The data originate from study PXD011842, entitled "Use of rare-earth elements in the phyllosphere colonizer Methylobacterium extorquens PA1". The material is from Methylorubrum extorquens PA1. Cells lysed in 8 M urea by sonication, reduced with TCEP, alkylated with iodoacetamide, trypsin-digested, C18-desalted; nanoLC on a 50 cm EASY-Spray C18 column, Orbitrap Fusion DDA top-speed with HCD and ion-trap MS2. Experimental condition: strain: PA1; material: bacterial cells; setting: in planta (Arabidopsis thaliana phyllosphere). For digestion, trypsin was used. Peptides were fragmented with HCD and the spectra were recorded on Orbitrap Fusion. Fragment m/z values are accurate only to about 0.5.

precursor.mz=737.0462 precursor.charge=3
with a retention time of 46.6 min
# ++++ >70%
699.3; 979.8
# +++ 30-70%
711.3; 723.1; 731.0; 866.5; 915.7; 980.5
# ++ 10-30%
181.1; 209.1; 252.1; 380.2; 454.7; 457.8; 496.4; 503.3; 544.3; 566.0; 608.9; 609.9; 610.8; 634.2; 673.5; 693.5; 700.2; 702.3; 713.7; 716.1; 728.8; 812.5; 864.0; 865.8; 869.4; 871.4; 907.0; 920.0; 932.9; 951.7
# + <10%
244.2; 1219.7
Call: [Carbamyl]-AHGAVGGRLEPGANSFTAAQVR
Certainty: very weak
Next best: none in contention
Peaks accounted for:
ion	m/z
y5	544.3
y12++	609.9
y17++	866.5
y18++	915.7
y20++	979.8
y21+++	699.3
b2	252.1
b4	380.2
b10++	496.4
b13++	608.9
b18++	869.4